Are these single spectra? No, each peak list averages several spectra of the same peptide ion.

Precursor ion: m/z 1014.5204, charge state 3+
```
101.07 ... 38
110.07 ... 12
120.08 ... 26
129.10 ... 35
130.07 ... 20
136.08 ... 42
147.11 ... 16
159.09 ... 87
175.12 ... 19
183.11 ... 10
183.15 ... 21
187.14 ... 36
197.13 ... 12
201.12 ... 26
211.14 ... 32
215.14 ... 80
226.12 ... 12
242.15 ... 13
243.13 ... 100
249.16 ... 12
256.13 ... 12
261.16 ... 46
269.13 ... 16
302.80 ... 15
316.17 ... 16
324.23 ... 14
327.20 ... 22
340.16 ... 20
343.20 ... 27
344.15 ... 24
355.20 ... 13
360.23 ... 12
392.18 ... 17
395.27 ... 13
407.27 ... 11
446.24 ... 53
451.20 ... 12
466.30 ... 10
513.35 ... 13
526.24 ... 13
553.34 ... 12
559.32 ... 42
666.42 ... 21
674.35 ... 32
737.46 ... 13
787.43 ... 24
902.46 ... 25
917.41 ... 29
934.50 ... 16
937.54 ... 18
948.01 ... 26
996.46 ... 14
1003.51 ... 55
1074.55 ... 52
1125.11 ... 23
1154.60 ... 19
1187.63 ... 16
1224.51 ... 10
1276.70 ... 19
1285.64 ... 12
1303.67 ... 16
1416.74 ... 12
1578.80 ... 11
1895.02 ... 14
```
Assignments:
ion	m/z
y1 +K	147.11
y2 +N	261.16
y4 +GQ	446.24
y5 +L	559.32
y6 +D	674.35
y7 +I	787.43
y8 +D	902.46
y9 +T	1003.51
y10 +A	1074.55
y11 +L	1187.63
y14 +YLD	1578.80
b2 +TL	215.14
b3 +Q	343.20
b5 +PL	553.34
b6 +L	666.42
b7 +A	737.46
b9 +AE	937.54
y1-H2O	129.10
b2-H2O	197.13
a2	187.14
int(PL-CO)	183.15
int(PL)	211.14
int(QP)	226.12
int(LQ)	242.15
int(PLL)	324.23
int(DID)	344.15
int(YLD)	392.18
int(PLLA)	395.27
int(PLLAA)	466.30
imm. Q	101.07
imm. Y	136.08
imm. W	159.09
Assignment: TLQPLLAAEPGN(deam)AWYLDLATDIDLGQNK
Match confidence: 0.99
Next best: none
Molecular formula: C137H213N33O45; Monoisotopic mass: 3040.5393 Da; Matched intensity: 61%; Organism: Escherichia coli; Residues the ladder does not order: T1-L2, P4-L5, A8-E9, P10-W14, Y15-D17, G25-Q26

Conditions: Source species: Escherichia coli. Fragmentation technique: HCD.